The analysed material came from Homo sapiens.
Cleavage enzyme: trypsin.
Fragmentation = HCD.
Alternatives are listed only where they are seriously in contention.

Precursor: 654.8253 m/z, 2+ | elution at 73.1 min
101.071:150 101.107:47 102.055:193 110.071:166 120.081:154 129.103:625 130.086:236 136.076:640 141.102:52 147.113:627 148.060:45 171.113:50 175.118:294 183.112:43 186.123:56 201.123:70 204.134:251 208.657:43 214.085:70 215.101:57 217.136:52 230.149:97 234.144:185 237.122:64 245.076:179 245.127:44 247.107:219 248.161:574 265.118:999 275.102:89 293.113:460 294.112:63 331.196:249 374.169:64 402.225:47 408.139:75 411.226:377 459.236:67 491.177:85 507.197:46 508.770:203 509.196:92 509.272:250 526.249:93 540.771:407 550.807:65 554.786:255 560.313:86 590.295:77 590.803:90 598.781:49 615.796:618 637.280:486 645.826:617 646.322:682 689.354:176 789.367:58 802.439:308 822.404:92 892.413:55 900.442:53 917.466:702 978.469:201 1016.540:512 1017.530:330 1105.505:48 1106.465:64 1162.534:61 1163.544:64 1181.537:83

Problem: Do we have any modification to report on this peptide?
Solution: No modification to report.

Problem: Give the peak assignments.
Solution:
147.113,y1+
204.134,y2+
560.313,y5+
689.354,y6+
802.439,y7+
917.466,y8+
459.236,y8++
1016.540,y9+
508.770,y9++
293.113,b2+
1105.505,b9+
1162.534,b10+
129.103,y1-H2O+
130.086,y1-NH3+
186.123,y2-H2O+
900.442,y8-NH3+
275.102,b2-H2O+
374.169,b3-H2O+
102.055,a1+
265.118,a2+
215.101,int(VD)
101.107,imm(K)
136.076,imm(Y)
509.272,y9++ M+1
1163.544,b10+ M+1

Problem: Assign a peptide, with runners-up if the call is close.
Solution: EYVDLEREAGK (confidence 0.99)

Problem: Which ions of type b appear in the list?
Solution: b2, b9 and b10.

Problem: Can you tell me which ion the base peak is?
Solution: At m/z 265.118 the ion is a2+, which denotes the first 2 residues (EY), charge 1+, minus CO.

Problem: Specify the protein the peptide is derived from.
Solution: Core-binding factor subunit beta (CBFB, Q13951), residues 84 to 94.